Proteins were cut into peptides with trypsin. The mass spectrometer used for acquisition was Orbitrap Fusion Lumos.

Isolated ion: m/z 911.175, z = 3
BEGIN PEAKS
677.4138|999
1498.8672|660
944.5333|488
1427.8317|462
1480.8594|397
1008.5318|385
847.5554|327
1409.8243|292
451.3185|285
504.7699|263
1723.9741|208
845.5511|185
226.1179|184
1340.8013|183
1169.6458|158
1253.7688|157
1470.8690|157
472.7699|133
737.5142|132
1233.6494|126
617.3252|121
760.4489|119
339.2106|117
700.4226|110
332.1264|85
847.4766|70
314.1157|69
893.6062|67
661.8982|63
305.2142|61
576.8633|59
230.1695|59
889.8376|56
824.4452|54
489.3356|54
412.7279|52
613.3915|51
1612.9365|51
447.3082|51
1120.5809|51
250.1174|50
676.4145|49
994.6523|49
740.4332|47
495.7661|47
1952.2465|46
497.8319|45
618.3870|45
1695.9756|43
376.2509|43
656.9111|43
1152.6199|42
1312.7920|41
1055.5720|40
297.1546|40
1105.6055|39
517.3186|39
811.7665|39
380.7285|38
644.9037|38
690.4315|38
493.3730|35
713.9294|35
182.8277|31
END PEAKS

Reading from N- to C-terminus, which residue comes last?
The residue is lysine (K).

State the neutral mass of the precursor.
The calculation (m/z − 1.00728) × 3 returns 2730.503 Da.

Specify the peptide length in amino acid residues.
Peptide length = 18 residues.

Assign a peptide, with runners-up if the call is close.
(+304.21)-K(+304.21)GVTTGTSSAPQPSM(+15.99)PEK(+304.21)
Estimated confidence: confident

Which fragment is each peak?
- y1, 451.3185
- y3, 677.4138
- y3++, 339.2106
- y4, 824.4452
- y4++, 412.7279
- y6, 1008.5318
- y6++, 504.7699
- y8, 1233.6494
- y8++, 617.3252
- b1, 737.5142
- b3, 893.6062
- b3++, 447.3082
- b4, 994.6523
- b4++, 497.8319
- b6++, 576.8633
- b7, 1253.7688
- b8, 1340.8013
- b9, 1427.8317
- b10, 1498.8672
- b12, 1723.9741
- y4-CH4SO, 760.4489
- y4-CH4SO++, 380.7285
- y5-CH4SO, 847.4766
- y6-CH4SO, 944.5333
- y6-CH4SO++, 472.7699
- y6-H2O++, 495.7661
- y8-CH4SO, 1169.6458
- b7-H2O++, 618.3870
- b8-H2O++, 661.8982
- b9-H2O, 1409.8243
- b10-H2O, 1480.8594
- a10, 1470.8690
- a12, 1695.9756
- precursor-CH4SO+++, 889.8376
- int PQ, 226.1179
- int APQ, 297.1546
- int PSM(+15.99)-H2O, 314.1157
- int PSM(+15.99), 332.1264
- intact tag, 305.2142

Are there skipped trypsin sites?
The enzyme failed to cut after K1, giving a count of 1.

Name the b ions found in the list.
b1, b3, b4, b6, b7, b8, b9, b10 and b12.

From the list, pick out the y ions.
y1, y3, y4, y6 and y8.

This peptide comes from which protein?
Myosin XVIIIb (Myo18b, E9PV66), residues 192 to 209 (shared; other genes: 1).